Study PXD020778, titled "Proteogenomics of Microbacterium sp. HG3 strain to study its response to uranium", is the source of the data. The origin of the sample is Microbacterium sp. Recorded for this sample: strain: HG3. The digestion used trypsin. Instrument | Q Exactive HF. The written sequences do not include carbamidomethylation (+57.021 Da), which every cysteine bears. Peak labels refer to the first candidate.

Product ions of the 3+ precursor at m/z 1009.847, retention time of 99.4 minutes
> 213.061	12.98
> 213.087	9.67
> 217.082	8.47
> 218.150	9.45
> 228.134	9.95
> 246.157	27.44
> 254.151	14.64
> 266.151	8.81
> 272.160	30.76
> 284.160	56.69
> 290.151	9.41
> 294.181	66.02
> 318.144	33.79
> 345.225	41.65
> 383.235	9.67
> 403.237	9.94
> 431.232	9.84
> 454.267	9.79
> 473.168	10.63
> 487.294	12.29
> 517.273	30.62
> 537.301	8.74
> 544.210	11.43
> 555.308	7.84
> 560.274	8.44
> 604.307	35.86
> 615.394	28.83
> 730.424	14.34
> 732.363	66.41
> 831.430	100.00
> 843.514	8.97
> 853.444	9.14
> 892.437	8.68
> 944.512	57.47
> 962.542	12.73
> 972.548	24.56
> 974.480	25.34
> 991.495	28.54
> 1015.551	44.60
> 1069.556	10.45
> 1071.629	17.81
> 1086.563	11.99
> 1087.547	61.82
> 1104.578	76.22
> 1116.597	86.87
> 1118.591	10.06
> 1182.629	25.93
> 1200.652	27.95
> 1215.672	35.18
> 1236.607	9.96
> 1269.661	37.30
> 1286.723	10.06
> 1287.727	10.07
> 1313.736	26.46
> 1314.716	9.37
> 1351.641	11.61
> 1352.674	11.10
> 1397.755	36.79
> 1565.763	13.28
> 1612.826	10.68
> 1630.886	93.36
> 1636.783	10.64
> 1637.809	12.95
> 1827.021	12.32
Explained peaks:
y8	831.430
y11	1116.597
y7	732.363
y9	944.512
y10	1015.551
y3	345.225
b13	1269.661
y14-H2O	1397.755
y6	604.307
y12	1215.672
b3	272.160
y5	517.273
y2	246.157
b12	1182.629
b3-H2O	254.151
internal-PDMEA	544.210
internal-PDME	473.168
b11	1069.556
y13 iso1	1287.727
y13	1286.723
internal-VQ	228.134
internal-PD	213.087
Match: TVAAGPGPDRFLSPDMEAVTALVQSGDVAR
Conf.: 0.99
PTMs: none
Bond coverage: 15 of 29
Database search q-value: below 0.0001